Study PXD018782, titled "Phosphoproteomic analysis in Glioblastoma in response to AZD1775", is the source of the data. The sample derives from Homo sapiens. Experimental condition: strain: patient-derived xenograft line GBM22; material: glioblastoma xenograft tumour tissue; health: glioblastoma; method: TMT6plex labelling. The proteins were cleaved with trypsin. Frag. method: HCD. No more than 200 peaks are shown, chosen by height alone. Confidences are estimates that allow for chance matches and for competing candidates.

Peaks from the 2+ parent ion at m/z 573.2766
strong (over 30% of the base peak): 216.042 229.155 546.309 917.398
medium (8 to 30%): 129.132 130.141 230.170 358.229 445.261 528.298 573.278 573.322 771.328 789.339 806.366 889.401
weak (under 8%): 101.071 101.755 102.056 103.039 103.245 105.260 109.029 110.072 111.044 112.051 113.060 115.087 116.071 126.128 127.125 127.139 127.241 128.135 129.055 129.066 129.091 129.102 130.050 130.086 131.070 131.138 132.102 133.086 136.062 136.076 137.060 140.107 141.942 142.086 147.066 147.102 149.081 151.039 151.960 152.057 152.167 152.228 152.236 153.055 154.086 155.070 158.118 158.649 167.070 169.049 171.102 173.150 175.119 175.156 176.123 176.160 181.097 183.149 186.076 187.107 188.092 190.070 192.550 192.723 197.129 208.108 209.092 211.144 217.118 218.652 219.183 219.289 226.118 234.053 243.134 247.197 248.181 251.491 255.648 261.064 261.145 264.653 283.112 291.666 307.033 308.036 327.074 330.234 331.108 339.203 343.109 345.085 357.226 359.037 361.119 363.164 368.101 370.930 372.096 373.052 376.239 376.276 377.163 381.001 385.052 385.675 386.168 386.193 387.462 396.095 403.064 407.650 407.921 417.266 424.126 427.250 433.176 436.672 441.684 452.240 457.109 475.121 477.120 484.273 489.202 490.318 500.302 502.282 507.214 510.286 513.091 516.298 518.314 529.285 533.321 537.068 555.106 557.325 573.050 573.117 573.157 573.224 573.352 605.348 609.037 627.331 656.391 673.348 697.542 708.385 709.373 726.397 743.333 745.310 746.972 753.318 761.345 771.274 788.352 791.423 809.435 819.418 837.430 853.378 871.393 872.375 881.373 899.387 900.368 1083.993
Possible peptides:
* (+229.16)-QSTYM(+15.99)DR [highly likely]
Modifications: a TMT 6/10/11-plex tag on the N-terminus and oxidation on M5
Formula: C44[13C]4H77N12[15N]O17S
Monoisotopic mass: 1144.5386 Da
Mass error: +0.1 ppm
Cleavages seen: 5 of 6
From protein: Phospholipase ABHD3 (ABHD3, Q8WU67)
Taxon: Homo sapiens
Neutral mass: 1144.539 Da
Peaks accounted for: Q immonium = 101.071, reporter = 126.128, reporter = 127.125, reporter = 127.139, reporter = 128.135, reporter = 129.132, reporter = 130.141, reporter = 131.138, Y immonium = 136.076, y1 = 175.119, y1 isotope = 176.123, intact tag = 230.170, a1 = 330.234, b1 = 358.229, a2 = 417.266, b2-H2O = 427.250, b2 = 445.261, a3 = 518.314, b3-H2O = 528.298, b3-NH3 = 529.285, b3 = 546.309, parent^2 = 573.278, b4 = 709.373